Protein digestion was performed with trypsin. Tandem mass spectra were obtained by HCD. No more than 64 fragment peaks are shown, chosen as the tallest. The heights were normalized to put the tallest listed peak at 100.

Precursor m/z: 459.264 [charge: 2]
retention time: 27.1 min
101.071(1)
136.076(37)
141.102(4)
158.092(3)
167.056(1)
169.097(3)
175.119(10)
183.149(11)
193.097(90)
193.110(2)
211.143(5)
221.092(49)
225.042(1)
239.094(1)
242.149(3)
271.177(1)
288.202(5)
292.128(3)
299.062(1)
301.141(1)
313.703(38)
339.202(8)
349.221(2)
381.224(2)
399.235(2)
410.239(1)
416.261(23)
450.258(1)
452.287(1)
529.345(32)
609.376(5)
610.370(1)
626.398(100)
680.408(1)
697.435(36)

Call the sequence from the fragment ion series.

The precursor at m/z 459.264 with charge 2+ has a neutral mass of 916.513 Da.

y ions in order from the C-terminus, measured from water plus a proton (19.018):
y1 175.119: +156.101 = R
y2 288.202: +113.083 = L/I
y3 416.261: +128.059 = Q
y4 529.345: +113.084 = L/I
y5 626.398: +97.053 = P
y6 697.435: +71.037 = A
Taking the last y ion from MH+ leaves 220.09 = perhaps G + Y (order unknown)

b series, read from the N-terminus, beginning at a proton (1.007):
b2 221.092: +220.085 = perhaps G + Y (order unknown)
b3 292.128: +71.036 = A

Result: [gap 220.085]APLQLR, incomplete where a mass is shown. Each L may be isoleucine.

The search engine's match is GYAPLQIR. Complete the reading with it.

The gap of 220.085 is GY, calculated 220.085.
Total: 916.513 Da calculated, 916.513 Da from the precursor.

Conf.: firm, 99%
Matched peaks: 175.119 (y1), 288.202 (y2), 416.261 (y3), 529.345 (y4), 626.398 (y5), 313.703 (y5²⁺), 697.435 (y6), 349.221 (y6²⁺), 221.092 (b2), 292.128 (b3), 158.092 (y1-NH3), 271.177 (y2-NH3), 399.235 (y3-NH3), 609.376 (y5-NH3), 680.408 (y6-NH3), 193.097 (a2), 450.258 (prec-H2O²⁺), 141.102 (AP-CO internal), 169.097 (AP internal), 183.149 (PL-CO internal), 211.143 (PL internal), 242.149 (LQ internal), 339.202 (PLQ internal), 410.239 (APLQ internal), 452.287 (PLQI internal), 101.071 (Q immonium), 136.076 (Y immonium)